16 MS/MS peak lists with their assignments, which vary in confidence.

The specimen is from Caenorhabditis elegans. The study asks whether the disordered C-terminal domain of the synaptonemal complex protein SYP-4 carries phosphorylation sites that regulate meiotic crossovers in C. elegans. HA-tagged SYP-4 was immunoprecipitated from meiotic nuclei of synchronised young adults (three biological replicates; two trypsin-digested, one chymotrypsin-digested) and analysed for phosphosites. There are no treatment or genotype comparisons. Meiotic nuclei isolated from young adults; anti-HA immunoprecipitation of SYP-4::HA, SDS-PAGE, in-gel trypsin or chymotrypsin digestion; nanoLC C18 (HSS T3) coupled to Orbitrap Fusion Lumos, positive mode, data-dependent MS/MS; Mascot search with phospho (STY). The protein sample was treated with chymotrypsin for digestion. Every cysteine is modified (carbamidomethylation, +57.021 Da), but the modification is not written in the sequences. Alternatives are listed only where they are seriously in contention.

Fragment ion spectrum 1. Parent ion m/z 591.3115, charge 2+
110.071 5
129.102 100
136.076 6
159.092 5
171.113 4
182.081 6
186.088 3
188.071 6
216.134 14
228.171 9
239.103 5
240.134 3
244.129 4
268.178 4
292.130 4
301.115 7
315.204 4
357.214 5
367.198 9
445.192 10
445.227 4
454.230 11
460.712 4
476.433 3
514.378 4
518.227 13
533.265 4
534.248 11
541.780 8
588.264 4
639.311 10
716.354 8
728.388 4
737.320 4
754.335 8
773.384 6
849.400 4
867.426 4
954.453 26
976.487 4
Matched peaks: {"954.453": "y9", "454.230": "y4", "639.311": "y6", "228.171": "b2", "367.198": "y3", "754.335": "y7", "541.780": "y10++", "301.115": "int(DGQ)", "182.081": "y1", "136.076": "immonium Y", "239.103": "y2", "867.426": "y8", "728.388": "b7", "533.265": "y10-NH3++", "315.204": "b3"}
Possible identities:
#1 VKSLDGQSKGY	99%
Share of listed intensity explained: 34% | Protein's organism: Caenorhabditis elegans

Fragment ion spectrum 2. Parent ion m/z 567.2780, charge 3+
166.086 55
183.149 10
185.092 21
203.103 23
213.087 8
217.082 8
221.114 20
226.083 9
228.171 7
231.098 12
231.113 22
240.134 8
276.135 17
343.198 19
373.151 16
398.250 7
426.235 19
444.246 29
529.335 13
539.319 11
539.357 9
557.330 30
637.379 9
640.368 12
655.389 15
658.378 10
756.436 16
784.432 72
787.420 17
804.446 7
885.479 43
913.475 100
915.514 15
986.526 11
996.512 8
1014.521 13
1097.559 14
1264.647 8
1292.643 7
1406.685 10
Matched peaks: {"166.086": "y1", "557.330": "b5", "444.246": "b4", "426.235": "b4-H2O", "343.198": "b3", "276.135": "y2-H2O", "787.420": "b7", "915.514": "b8", "529.335": "a5", "640.368": "b6-H2O", "539.319": "b5-H2O", "1406.685": "b12", "658.378": "b6", "1264.647": "a11", "1292.643": "b11", "228.171": "b2"}
Possible identities:
#1 KVDTLTEKM[Oxidation]TENQF	99%
Share of listed intensity explained: 37% | Protein's organism: Caenorhabditis elegans

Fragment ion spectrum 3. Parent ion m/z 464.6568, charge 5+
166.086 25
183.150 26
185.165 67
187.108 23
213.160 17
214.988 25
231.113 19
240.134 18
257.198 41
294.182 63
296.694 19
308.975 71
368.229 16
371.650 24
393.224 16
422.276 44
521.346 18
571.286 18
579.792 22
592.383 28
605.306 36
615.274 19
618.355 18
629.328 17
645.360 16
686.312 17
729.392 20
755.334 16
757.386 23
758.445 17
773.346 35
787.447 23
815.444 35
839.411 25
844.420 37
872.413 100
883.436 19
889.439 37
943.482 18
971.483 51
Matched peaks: {"185.165": "a2", "294.182": "y2", "422.276": "y3", "592.383": "y5", "166.086": "y1", "296.694": "y5++", "618.355": "y11++", "521.346": "y4", "213.160": "b2"}
Possible identities:
#1 IVDVRDEASVKASVEEAVKKF	90%
Share of listed intensity explained: 25% | Protein's organism: Caenorhabditis elegans

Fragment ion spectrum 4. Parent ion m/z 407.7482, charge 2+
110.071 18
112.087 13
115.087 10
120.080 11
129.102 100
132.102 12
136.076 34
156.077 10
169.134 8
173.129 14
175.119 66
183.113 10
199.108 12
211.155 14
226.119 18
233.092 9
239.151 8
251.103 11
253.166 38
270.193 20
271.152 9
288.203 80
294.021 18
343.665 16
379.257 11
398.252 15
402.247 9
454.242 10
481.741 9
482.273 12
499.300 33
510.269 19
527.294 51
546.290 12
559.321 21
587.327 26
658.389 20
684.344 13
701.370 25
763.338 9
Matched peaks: {"288.203": "y2", "175.119": "y1", "527.294": "b5", "499.300": "a5", "559.321": "y5", "658.389": "y6", "270.193": "y2-H2O", "510.269": "b5-NH3", "398.252": "b4", "112.087": "immonium R-NH3", "239.151": "b2-NH3"}
Possible identities:
#1 RVAAEIR	99%
Share of listed intensity explained: 40% | Protein's organism: Caenorhabditis elegans

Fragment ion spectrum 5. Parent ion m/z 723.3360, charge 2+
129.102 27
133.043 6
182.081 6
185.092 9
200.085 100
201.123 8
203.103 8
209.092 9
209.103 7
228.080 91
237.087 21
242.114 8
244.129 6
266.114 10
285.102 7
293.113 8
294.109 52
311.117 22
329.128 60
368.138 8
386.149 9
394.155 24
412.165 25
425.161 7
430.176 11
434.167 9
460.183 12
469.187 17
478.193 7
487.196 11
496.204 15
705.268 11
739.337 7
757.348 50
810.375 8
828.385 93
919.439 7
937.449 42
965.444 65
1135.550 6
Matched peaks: {"828.385": "b7", "965.444": "b8", "757.348": "b6", "937.449": "a8", "810.375": "b7-H2O", "293.113": "y2-H2O", "739.337": "b6-H2O", "182.081": "y1", "1135.550": "b10"}
Possible identities:
#1 QRDELDAHVAEY	90%
Share of listed intensity explained: 31% | Protein's organism: Caenorhabditis elegans

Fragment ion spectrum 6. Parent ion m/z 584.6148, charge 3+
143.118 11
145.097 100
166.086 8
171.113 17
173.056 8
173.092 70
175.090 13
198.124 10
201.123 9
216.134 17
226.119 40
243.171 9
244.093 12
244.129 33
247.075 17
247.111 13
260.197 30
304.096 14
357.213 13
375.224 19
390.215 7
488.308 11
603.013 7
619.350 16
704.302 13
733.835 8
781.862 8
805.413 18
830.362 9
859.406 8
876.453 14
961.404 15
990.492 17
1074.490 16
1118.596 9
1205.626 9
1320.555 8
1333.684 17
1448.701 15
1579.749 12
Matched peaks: {"145.097": "a2", "173.092": "b2", "244.129": "int(DK)", "260.197": "y2", "375.224": "y3", "805.413": "y7", "216.134": "int(SK)", "247.075": "int(MD)", "990.492": "y9", "1333.684": "y13", "619.350": "y5", "1448.701": "y14", "304.096": "int(MDG)", "876.453": "y8", "357.213": "y3-H2O", "244.093": "int(DGA)", "1579.749": "y15", "488.308": "y4", "198.124": "int(SK-H2O)", "243.171": "y2-NH3", "1118.596": "y10", "1205.626": "y11", "173.056": "int(DG)", "781.862": "y15-NH3++"}
Possible identities:
#1 TAMDGASKNAGEMIDKL	99%
Share of listed intensity explained: 71% | Protein's organism: Caenorhabditis elegans

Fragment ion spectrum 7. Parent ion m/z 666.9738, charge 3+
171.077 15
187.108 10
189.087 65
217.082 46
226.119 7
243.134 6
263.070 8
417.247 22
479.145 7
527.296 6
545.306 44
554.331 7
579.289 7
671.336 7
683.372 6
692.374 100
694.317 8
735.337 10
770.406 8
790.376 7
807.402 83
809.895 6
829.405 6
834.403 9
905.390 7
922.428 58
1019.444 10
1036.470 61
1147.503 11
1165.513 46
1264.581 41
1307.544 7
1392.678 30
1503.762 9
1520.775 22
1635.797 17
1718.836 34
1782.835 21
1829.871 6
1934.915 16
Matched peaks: {"692.374": "y5", "807.402": "y6", "189.087": "a2", "1036.470": "y8", "922.428": "y7", "217.082": "b2", "1165.513": "y9", "545.306": "y4", "1264.581": "y10", "1718.836": "y14-CH4SO", "1392.678": "y11", "417.247": "y3", "1520.775": "y12", "1782.835": "y14", "1635.797": "y13", "1147.503": "y9-H2O", "735.337": "b6", "1019.444": "y8-NH3", "834.403": "b7", "263.070": "int(M[Oxidation]D)", "770.406": "b7-CH4SO", "1307.544": "b11", "479.145": "b4", "790.376": "y6-NH3", "671.336": "b6-CH4SO", "809.895": "y13-NH3++", "243.134": "y2-H2O", "527.296": "y4-H2O"}
Possible identities:
#1 SEM[Oxidation]DKKVENDDFQREL	99%
Share of listed intensity explained: 88% | Protein's organism: Caenorhabditis elegans

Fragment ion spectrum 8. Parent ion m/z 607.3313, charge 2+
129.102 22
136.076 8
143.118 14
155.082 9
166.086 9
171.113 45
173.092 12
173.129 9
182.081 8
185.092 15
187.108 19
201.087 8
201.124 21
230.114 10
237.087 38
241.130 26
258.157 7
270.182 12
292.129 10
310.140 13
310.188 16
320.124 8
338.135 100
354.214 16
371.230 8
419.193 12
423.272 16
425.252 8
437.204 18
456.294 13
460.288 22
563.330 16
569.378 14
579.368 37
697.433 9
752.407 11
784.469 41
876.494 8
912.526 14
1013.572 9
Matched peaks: {"784.469": "y7", "187.108": "y2", "569.378": "y5", "912.526": "y8", "456.294": "y4", "173.092": "a2", "697.433": "y6", "1013.572": "y9", "201.087": "b2"}
Possible identities:
#1 EATQSQIRLPA	99%
Share of listed intensity explained: 20% | Protein's organism: Caenorhabditis elegans

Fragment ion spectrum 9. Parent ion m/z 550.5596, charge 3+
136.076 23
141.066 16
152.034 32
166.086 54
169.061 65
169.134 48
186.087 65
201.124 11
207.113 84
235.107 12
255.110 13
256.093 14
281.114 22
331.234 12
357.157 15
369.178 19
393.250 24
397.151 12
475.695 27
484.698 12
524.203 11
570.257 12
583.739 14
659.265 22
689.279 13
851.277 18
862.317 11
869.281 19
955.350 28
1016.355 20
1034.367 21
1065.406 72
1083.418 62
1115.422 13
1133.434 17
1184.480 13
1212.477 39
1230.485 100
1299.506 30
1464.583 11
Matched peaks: {"1230.485": "y11", "207.113": "int(SF-CO)", "186.087": "b2", "169.061": "b2-NH3", "166.086": "y1", "1212.477": "y11-H2O", "955.350": "b9", "281.114": "y2", "1034.367": "y9", "1016.355": "y9-H2O", "369.178": "int(PVGD)", "1133.434": "y10", "256.093": "b3-NH3", "255.110": "b3-H2O", "1115.422": "y10-H2O", "235.107": "int(SF)", "862.317": "y7", "1464.583": "y13", "201.124": "int(LS)"}
Possible identities:
#1 GQSFPVGDEVLSDDF and a calcium ion in place of two protons (+37.947 Da), position not fixed by the fragments	90%
Protein's organism: Caenorhabditis elegans

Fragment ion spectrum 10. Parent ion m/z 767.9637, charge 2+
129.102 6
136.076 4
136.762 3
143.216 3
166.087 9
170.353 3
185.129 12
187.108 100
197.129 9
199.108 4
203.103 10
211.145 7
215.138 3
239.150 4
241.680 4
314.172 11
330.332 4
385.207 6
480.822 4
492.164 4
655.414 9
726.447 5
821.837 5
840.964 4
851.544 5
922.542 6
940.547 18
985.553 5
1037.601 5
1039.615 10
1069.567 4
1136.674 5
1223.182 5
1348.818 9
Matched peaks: {"187.108": "y2", "940.547": "b10", "185.129": "b2", "314.172": "b3", "1039.615": "b11", "197.129": "int(PV)", "1348.818": "b14", "211.145": "int(LP)", "385.207": "int(AELA)", "922.542": "b10-H2O"}
Possible identities:
#1 IAELAGTGKVVLPVPA	90%
Share of listed intensity explained: 61% | Protein's organism: Caenorhabditis elegans

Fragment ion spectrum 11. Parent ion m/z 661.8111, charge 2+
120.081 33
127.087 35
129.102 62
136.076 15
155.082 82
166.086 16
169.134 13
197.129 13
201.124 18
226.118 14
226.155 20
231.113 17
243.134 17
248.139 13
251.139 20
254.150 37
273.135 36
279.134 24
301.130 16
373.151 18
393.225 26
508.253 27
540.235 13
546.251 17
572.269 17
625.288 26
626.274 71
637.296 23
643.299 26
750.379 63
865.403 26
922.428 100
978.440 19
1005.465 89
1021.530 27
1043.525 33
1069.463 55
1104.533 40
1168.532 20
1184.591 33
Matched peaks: {"922.428": "y8", "1005.465": "y9-CH4SO", "155.082": "b2", "750.379": "y6", "1069.463": "y9", "1104.533": "y10-CH4SO", "254.150": "b3", "127.087": "a2", "120.081": "immonium F", "508.253": "y4", "865.403": "y7", "393.225": "y3", "637.296": "y5", "1168.532": "y10", "226.155": "a3", "243.134": "int(LE)", "166.086": "y1", "169.134": "int(PV-CO)", "197.129": "int(PV)"}
Possible identities:
#1 GPVM[Oxidation]GDLEDRAF	90%
Share of listed intensity explained: 58% | Protein's organism: Caenorhabditis elegans

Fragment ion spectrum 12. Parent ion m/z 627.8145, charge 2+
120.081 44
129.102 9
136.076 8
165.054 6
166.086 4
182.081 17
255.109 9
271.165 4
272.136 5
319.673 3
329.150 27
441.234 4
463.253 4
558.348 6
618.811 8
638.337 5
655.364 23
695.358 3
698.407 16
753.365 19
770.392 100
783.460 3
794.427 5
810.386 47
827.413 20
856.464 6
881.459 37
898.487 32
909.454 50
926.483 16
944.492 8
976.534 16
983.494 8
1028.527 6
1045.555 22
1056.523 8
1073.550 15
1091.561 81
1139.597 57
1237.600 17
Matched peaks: {"770.392": "b6", "1139.597": "y9", "909.454": "b8-NH3", "810.386": "b7-NH3", "120.081": "immonium F", "898.487": "a8", "329.150": "y2", "655.364": "b5", "1045.555": "a9", "827.413": "b7", "753.365": "b6-NH3", "182.081": "y1", "926.483": "b8", "1073.550": "b9", "255.109": "b2-NH3", "136.076": "immonium Y", "618.811": "precursor-H2O++", "983.494": "y8", "1056.523": "b9-NH3", "638.337": "b5-NH3", "272.136": "b2", "319.673": "b5-NH3++"}
Possible identities:
#1 DRIRNDGVFY	99%
Share of listed intensity explained: 70% | Protein's organism: Caenorhabditis elegans

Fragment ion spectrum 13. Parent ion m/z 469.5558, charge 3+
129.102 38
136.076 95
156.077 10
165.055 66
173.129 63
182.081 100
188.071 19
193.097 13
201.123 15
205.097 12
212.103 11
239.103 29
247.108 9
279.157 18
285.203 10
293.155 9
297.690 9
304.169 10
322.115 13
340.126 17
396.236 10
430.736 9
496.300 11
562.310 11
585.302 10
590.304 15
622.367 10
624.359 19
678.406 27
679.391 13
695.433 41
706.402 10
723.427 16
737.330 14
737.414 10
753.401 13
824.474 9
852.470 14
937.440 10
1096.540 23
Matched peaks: {"182.081": "y1", "136.076": "immonium Y", "695.433": "a6", "1096.540": "b9", "624.359": "b5", "723.427": "b6", "852.470": "b7", "496.300": "b4", "304.169": "b5-NH3++", "285.203": "b2", "706.402": "b6-NH3", "824.474": "a7"}
Possible identities:
#1 RKPNQVEEDEY	99%
Share of listed intensity explained: 42% | Protein's organism: Caenorhabditis elegans

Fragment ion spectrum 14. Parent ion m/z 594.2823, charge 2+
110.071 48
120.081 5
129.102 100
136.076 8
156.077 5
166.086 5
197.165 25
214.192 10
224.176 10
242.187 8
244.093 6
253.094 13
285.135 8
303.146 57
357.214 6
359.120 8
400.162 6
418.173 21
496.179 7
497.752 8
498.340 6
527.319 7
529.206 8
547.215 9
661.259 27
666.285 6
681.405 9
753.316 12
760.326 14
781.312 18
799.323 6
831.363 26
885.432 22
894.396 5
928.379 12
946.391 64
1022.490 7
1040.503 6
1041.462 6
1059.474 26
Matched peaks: {"946.391": "y8", "303.146": "y2", "110.071": "immonium H", "661.259": "y5", "831.363": "y7", "1059.474": "y9", "885.432": "b8", "418.173": "y3", "760.326": "y6", "253.094": "int(DH)", "928.379": "y8-H2O", "224.176": "b2-H2O", "214.192": "a2", "547.215": "y4", "285.135": "y2-H2O", "242.187": "b2", "529.206": "y4-H2O", "359.120": "int(NED)", "1022.490": "b9", "496.179": "int(NEDH)", "527.319": "b5", "244.093": "int(NE)", "357.214": "b3", "1041.462": "y9-H2O", "400.162": "y3-H2O", "120.081": "immonium F", "166.086": "y1"}
Possible identities:
#1 KIDAVNEDHF	90%
Share of listed intensity explained: 68% | Protein's organism: Caenorhabditis elegans

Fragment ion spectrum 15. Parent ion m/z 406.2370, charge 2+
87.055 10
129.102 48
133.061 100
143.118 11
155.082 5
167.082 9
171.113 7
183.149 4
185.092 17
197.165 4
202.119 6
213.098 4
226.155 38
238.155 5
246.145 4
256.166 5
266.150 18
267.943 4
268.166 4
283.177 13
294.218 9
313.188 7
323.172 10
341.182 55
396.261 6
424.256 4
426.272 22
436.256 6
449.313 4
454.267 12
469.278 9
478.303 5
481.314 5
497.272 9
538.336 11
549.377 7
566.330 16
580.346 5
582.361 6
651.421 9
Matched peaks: {"133.061": "y1", "341.182": "int(PSVG)", "226.155": "b2", "566.330": "b6", "454.267": "int(PSVGI)", "538.336": "a6", "87.055": "immonium N", "313.188": "int(KPS)", "246.145": "y2"}
Possible identities:
#1 PKPSVGIN	30%
#2 other	70%

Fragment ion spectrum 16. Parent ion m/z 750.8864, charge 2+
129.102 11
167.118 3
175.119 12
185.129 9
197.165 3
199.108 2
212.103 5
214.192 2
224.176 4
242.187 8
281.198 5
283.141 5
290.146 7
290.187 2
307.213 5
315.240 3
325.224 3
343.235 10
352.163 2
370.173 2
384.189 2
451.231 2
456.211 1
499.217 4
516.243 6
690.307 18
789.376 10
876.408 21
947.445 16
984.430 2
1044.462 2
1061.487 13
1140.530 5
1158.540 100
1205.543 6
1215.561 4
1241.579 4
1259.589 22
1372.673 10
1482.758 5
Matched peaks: {"1158.540": "y11", "1259.589": "y12", "876.408": "y8", "690.307": "y6", "947.445": "y9", "1061.487": "y10", "175.119": "y1", "789.376": "y7", "1372.673": "y13", "343.235": "b3", "242.187": "b2", "290.146": "y2", "516.243": "y4", "212.103": "int(PN)", "283.141": "int(PNA)", "1140.530": "y11-H2O", "1241.579": "y12-H2O", "224.176": "b2-H2O", "499.217": "y4-NH3", "315.240": "a3", "325.224": "b3-H2O", "199.108": "int(TP)", "370.173": "int(PNAS)", "1044.462": "y10-NH3", "384.189": "int(TPNA)", "214.192": "a2"}
Possible identities:
#1 KLTPNASVSSPEDR	99%
Share of listed intensity explained: 83% | Protein's organism: Caenorhabditis elegans